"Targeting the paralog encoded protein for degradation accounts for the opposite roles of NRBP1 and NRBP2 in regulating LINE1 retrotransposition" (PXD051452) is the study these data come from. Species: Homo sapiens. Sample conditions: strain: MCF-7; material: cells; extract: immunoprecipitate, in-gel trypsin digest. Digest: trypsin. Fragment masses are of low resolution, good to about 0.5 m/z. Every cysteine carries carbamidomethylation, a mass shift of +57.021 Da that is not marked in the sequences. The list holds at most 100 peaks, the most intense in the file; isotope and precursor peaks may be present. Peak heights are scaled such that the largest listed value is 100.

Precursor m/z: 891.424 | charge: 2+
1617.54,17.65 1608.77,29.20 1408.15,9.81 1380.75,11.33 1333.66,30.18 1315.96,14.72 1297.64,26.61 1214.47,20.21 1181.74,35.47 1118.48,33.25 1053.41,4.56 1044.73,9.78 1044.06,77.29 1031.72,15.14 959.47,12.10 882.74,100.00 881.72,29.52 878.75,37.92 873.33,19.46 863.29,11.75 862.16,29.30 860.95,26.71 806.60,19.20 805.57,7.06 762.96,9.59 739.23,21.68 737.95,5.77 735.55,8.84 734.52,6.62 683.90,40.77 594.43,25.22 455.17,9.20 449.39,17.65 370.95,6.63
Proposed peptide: EQASANHPAAAPSTGSSAK
Posterior probability: 0.90
Cleavages seen: 7 of 18; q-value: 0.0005; From protein: Protein Jumonji (JARID2, Q92833); Position in protein: 263-281
What each peak is: 449.39 = y5, 734.52 = y8, 805.57 = y9, 1044.73 = y12, 1181.74 = y13, 683.90 = y15 2+, 762.96 = y17 2+, 1333.66 = b14, 959.47 = b10-H2O, 1031.72 = b11-NH3, 1214.47 = b13-H2O, 882.74 = prec-H2O 2+